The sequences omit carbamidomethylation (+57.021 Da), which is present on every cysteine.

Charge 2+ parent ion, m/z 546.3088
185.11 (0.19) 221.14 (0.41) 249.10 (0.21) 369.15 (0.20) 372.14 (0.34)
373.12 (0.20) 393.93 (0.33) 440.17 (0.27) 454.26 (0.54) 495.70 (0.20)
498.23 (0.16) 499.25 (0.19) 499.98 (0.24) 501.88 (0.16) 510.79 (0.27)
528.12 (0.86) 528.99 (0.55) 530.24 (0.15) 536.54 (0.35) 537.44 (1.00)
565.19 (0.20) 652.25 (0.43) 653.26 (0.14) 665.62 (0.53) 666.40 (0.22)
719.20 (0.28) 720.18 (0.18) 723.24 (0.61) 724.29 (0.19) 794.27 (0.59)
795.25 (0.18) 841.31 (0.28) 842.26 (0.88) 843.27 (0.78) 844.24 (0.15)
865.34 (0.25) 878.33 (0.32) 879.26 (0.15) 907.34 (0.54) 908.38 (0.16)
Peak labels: 537.44 (parent-H2O++); 723.24 (y6+); 794.27 (y7+); 454.26 (y8++); 907.34 (y8+); 652.25 (y5+); 440.17 (b5+); 369.15 (b4+); 565.19 (y4+); 185.11 (b2+); 499.25 (a6+); 724.29 (y6+ isotope); 795.25 (y7+ isotope); 908.38 (y8+ isotope); 653.26 (y5+ isotope)
Top hit: LAIAASSLW(diox)K
Certainty: 0.85
Monoisotopic mass: 1090.6023 Da; Precursor error: +0.7 ppm; Explained intensity: 39%; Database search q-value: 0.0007; From protein: Periplasmic oligopeptide-binding protein OppA (oppA, P23843); Protein positions: 400-409; Taxon: Escherichia coli; Neutral mass: 1090.603 Da; Residues whose order the peaks leave open: L1-A2, S7-K10

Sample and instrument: This one is from Escherichia coli. Peptides were generated by digestion with trypsin. Frag. method: CID. The fragment scans are low resolution (about ±0.5 m/z).